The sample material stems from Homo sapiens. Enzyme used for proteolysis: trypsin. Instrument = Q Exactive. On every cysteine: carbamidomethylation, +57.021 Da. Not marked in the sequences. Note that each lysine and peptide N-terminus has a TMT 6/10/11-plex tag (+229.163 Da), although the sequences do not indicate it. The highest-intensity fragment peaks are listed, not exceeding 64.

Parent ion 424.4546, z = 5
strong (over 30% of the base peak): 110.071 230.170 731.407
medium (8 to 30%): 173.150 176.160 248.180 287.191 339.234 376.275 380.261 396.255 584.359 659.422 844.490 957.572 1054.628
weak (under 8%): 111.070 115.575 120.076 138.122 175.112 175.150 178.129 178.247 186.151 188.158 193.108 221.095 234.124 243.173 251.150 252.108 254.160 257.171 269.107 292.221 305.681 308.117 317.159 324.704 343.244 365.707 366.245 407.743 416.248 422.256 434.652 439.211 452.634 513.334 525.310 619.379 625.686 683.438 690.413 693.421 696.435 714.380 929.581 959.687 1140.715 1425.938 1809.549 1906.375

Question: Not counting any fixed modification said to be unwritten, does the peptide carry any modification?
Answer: No modifications to list.

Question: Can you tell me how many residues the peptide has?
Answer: Peptide length = 14 residues.

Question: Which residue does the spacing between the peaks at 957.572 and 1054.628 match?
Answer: Observed 97.056, residue mass 97.053, matched to proline (P).

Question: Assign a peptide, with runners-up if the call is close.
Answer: VRMDLLPLHMGLHK (prob. 99%)

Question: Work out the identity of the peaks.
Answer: 110.071 -> imm. H, 230.170 -> whole tag, 243.173 -> b2 2+, 251.150 -> internal LH, 257.171 -> y2 2+, 269.107 -> internal HM, 376.275 -> y1, 407.743 -> y5 2+, 439.211 -> internal LHMG, 513.334 -> y2, 584.359 -> b8 2+, 683.438 -> y4, 714.380 -> b4-NH3, 731.407 -> b4, 844.490 -> b5, 929.581 -> a6, 957.572 -> b6, 1054.628 -> b7

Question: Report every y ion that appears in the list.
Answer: y1, y2, y4 and y5.

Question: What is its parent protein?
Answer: Protein-glutamine gamma-glutamyltransferase 2 (TGM2, P21980), residues 650 to 663.